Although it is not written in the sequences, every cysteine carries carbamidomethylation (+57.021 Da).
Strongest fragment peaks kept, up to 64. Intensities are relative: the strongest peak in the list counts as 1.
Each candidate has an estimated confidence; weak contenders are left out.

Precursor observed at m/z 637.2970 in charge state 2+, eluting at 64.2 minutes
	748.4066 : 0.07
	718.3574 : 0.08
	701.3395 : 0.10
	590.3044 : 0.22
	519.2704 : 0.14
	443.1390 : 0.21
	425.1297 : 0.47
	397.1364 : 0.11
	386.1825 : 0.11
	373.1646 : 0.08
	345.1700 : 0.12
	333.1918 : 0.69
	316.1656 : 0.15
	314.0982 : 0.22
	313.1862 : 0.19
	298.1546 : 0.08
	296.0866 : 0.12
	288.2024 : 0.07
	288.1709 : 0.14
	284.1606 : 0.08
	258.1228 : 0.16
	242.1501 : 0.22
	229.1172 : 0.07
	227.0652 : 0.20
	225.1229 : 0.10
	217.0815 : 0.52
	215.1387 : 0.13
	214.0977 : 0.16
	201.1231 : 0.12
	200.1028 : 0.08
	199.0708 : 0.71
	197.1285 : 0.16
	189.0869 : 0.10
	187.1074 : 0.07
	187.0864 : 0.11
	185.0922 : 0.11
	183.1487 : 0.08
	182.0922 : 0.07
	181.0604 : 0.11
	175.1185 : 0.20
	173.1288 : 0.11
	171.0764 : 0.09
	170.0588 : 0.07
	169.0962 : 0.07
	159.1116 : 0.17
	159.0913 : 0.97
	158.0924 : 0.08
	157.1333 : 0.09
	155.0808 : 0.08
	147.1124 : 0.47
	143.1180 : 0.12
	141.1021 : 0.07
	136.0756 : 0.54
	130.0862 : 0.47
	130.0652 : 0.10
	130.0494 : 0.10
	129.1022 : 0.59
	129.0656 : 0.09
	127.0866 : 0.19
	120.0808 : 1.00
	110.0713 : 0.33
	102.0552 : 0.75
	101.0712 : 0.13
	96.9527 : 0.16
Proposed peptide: [Gln->pyro-Glu]-QDSELQAWWK (prob. 99%)
Monoisotopic mass: 1272.5775 Da
Mass error: +1.5 ppm
Matched intensity: 51%
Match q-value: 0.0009
Observed mass: 1272.579 Da
Order not shown by the fragments: Q1-D2
Ion assignments: {"101.0712": "immonium Q", "102.0552": "immonium E", "129.1022": "y1-18", "130.0862": "y1-17", "147.1124": "y1", "159.0913": "immonium W", "199.0708": "a2", "227.0652": "b2", "296.0866": "b3-18", "313.1862": "internal LQA", "314.0982": "b3", "316.1656": "y2-17", "333.1918": "y2", "386.1825": "internal QAW", "425.1297": "b4-18", "443.1390": "b4", "519.2704": "y3", "590.3044": "y4", "701.3395": "y5-17", "718.3574": "y5"}

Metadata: Proteolysis: trypsin. Fragmentation method: HCD.